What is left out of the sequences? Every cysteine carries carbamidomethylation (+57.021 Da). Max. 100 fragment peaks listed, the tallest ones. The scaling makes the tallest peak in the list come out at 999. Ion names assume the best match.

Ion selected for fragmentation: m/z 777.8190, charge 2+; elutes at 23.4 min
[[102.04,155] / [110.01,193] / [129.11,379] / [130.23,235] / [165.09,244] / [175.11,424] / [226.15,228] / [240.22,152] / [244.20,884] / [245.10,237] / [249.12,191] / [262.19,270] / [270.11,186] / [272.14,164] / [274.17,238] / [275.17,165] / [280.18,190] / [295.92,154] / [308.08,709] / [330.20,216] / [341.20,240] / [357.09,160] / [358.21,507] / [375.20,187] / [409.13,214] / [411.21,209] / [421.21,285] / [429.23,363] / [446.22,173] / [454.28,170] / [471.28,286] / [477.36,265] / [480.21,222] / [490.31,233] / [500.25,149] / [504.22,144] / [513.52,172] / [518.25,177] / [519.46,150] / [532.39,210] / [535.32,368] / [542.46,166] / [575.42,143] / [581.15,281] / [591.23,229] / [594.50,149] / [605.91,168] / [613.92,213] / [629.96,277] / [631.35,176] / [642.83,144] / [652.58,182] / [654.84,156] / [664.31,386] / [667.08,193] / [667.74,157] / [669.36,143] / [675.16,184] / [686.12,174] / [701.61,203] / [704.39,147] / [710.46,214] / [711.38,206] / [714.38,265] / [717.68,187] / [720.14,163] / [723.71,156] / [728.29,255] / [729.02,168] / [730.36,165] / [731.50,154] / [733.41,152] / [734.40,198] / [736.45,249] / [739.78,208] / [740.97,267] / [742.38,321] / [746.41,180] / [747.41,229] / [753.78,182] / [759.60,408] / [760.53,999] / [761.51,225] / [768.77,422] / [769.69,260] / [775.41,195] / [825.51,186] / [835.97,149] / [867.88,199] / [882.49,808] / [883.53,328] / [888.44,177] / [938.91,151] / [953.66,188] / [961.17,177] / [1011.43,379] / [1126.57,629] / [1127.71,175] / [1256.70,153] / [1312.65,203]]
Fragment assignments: [(175.11, "y1"), (244.20, "y2-H2O"), (262.19, "y2"), (272.14, "a5"), (409.13, "y3"), (411.21, "b6-H2O"), (429.23, "b6"), (480.21, "y4"), (710.46, "y6"), (730.36, "b9"), (768.77, "precursor-H2O++"), (825.51, "y7"), (882.49, "y8"), (883.53, "y8 isotope"), (1011.43, "y9"), (1126.57, "y10"), (1127.71, "y10 isotope"), (1312.65, "y12")]
Interpretation: GGAGGEDEGDETAFSR (prob. 0.99)
PTMs: none
Monoisotopic mass: 1553.6230 Da
Precursor error: +0.3 ppm
Explained intensity: 25%
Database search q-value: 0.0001
From protein: Nucleolar GTP-binding protein 2 (TGME49_305750, S8GG35)
Taxon: Toxoplasma gondii
Measured neutral mass: 1553.623 Da

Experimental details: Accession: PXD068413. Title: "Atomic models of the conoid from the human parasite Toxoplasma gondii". Sample source (organism): Toxoplasma gondii. The proteins had been digested by trypsin. Spectrometer: Orbitrap Eclipse. Expect fragment mass errors of up to 0.5 m/z.